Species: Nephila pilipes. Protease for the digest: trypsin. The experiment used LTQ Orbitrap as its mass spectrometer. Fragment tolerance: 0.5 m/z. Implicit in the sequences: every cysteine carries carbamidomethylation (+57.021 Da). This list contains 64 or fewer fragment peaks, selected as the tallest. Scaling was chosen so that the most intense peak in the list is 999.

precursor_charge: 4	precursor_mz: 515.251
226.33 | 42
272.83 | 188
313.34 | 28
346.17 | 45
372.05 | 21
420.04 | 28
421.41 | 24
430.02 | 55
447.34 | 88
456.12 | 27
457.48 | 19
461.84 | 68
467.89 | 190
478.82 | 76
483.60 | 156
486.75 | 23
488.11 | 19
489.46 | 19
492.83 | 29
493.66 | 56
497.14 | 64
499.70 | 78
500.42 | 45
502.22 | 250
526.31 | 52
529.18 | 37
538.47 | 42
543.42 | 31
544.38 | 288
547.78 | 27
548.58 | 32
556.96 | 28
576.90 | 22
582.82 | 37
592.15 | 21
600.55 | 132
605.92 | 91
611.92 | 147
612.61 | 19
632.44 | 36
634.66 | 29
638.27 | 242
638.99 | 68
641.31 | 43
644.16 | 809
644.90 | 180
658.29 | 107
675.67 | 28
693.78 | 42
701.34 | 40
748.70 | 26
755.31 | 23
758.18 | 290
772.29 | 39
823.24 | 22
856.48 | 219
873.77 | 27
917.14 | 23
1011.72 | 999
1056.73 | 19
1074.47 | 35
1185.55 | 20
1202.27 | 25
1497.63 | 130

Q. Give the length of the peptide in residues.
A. Length: 19 residues.

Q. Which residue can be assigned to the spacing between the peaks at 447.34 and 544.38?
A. The step is 97.04; proline (P) has residue mass 97.05 and matches it.

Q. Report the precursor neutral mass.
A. 2056.975 Da. Working: subtract the proton mass 1.00728 from the m/z, then multiply by 4.

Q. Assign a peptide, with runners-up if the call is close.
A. KPSDDDNSSQKPSKPTGNR - confident

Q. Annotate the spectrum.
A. b2 at 226.33, b3 at 313.34, y3 at 346.17, y4 at 447.34, y13 3+ at 467.89, y9 2+ at 492.83, b5 at 543.42, y5 at 544.38, y10 2+ at 556.96, y16 3+ at 582.82, y11 2+ at 600.55, y17-H2O 3+ at 605.92, y17 3+ at 611.92, y18-H2O 3+ at 638.27, y12 2+ or y18 3+ at 644.16, b6 at 658.29, b13 2+ at 693.78, b7-NH3 at 755.31, b14 2+ at 758.18, b7 at 772.29, y8 at 856.48, y16 2+ at 873.77, y17 2+ at 917.14, b10 at 1074.47